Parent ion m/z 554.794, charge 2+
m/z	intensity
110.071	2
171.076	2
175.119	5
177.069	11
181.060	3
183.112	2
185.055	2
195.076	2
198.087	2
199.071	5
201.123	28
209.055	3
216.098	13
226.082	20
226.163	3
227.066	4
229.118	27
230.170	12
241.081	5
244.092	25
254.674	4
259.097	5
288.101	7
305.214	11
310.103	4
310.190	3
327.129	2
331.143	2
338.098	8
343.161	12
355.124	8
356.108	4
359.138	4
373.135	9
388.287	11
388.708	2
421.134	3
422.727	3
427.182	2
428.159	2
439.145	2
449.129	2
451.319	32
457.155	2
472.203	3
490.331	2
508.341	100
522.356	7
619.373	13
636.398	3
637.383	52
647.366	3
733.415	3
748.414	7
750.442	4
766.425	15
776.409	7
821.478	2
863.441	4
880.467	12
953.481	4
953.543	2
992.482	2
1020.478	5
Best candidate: VENEEGK(tmtpro)
Probability: 0.98
Not ruled out: none in contention
PTMs: a TMTpro tag on K7
Molecular formula: C40[13C]7H78N10[15N]2O18
Calculated mass: 1107.5733 Da
Backbone bonds with an ion: 5 of 6
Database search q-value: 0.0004
Source protein: Activator of 90 kDa heat shock protein ATPase homolog 1 (Ahsa1, Q8BK64)
Residues: 49-55
Organism: Mus musculus
Measured neutral mass: 1107.573 Da
What each peak is:
110.071	2	none
171.076	2	none
175.119	5	none
177.069	11	none
181.060	3	none
183.112	2	none
185.055	2	none
195.076	2	none
198.087	2	none
199.071	5	none
201.123	28	a_2
209.055	3	none
216.098	13	internal-EN-CO
226.082	20	internal-EN-H2O
226.163	3	none
227.066	4	none
229.118	27	b_2
230.170	12	none
241.081	5	none
244.092	25	internal-EN
254.674	4	none
259.097	5	none
288.101	7	none
305.214	11	intact tag
310.103	4	none
310.190	3	none
327.129	2	none
331.143	2	none
338.098	8	none
343.161	12	b_3
355.124	8	internal-ENE-H2O
356.108	4	none
359.138	4	none
373.135	9	internal-ENE
388.287	11	none
388.708	2	none
421.134	3	none
422.727	3	none
427.182	2	none
428.159	2	none
439.145	2	none
449.129	2	none
451.319	32	y_1
457.155	2	none
472.203	3	b_4
490.331	2	y_2-H2O
508.341	100	y_2
522.356	7	none
619.373	13	y_3-H2O
636.398	3	none
637.383	52	y_3
647.366	3	none
733.415	3	none
748.414	7	y_4-H2O
750.442	4	none
766.425	15	y_4
776.409	7	none
821.478	2	none
863.441	4	y_5-NH3
880.467	12	y_5
953.481	4	none
953.543	2	none
992.482	2	y_6-NH3
1020.478	5	none

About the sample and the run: Organism of origin: Mus musculus. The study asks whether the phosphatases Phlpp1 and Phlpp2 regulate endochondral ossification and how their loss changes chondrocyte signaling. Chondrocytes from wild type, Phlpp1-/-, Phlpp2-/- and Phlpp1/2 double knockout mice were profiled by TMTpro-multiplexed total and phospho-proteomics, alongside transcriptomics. Sample conditions: material: chondrocytes; extract: total protein (unenriched); fraction: 01. Peptides were generated by digestion with trypsin. Instrument = Orbitrap Fusion Lumos.